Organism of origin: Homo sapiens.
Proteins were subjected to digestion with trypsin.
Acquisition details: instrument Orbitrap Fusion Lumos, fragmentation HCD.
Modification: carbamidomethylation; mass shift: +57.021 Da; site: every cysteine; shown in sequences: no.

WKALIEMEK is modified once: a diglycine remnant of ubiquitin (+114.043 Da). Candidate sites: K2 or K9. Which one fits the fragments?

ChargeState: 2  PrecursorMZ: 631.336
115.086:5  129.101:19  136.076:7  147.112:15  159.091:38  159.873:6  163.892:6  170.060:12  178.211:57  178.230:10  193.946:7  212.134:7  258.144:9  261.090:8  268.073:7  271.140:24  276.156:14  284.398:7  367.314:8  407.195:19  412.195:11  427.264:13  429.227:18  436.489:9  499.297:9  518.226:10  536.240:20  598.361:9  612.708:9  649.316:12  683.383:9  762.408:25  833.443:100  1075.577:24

site: K2 | peptide: WK(gg)ALIEMEK. y4 at 536.240, y6 at 762.408 and y7 at 833.443 will fit K2 but will not fit K9.

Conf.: 99%
Explained peaks:
y1-H2O	129.101
y1	147.112
immonium W	159.091
y2-H2O	258.144
int. EM	261.090
y2	276.156
y3	407.195
b2-NH3	412.195
int. K(gg)AL	427.264
b2	429.227
y4-H2O	518.226
y4	536.240
y5	649.316
y6	762.408
y7	833.443
y8	1075.577